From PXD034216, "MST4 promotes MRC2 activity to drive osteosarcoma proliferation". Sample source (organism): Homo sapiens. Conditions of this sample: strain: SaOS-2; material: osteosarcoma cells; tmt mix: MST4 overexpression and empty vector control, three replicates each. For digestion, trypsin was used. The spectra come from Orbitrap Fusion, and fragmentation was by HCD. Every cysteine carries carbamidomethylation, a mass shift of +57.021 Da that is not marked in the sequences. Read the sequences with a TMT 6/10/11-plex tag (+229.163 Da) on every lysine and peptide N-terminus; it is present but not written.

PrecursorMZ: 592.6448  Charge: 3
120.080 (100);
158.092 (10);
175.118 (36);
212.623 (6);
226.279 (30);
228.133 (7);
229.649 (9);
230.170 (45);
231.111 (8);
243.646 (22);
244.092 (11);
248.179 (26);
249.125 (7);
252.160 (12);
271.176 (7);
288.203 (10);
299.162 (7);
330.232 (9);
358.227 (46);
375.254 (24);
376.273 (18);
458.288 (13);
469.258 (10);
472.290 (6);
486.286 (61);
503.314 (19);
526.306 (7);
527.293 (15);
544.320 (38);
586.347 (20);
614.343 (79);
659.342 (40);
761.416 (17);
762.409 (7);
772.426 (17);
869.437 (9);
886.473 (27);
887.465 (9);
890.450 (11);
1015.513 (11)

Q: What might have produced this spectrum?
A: QQQFENLDQQLR
Reliability: 0.99

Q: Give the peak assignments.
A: 120.080 immonium F | 614.343 b3 | 486.286 b2 | 358.227 b1 | 230.170 intact tag | 659.342 y5 | 544.320 y4 | 175.118 y1 | 886.473 y7 | 586.347 a3 | 761.416 b4 | 772.426 y6 | 527.293 y4-NH3 | 458.288 a2 | 1015.513 y8 | 244.092 int(EN) | 890.450 b5 | 469.258 b2-NH3 | 288.203 y2 | 158.092 y1-NH3 | 869.437 y7-NH3 | 330.232 a1 | 526.306 y4-H2O | 228.133 int(NL) | 271.176 y2-NH3

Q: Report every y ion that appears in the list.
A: y1, y2, y4, y5, y6, y7 and y8.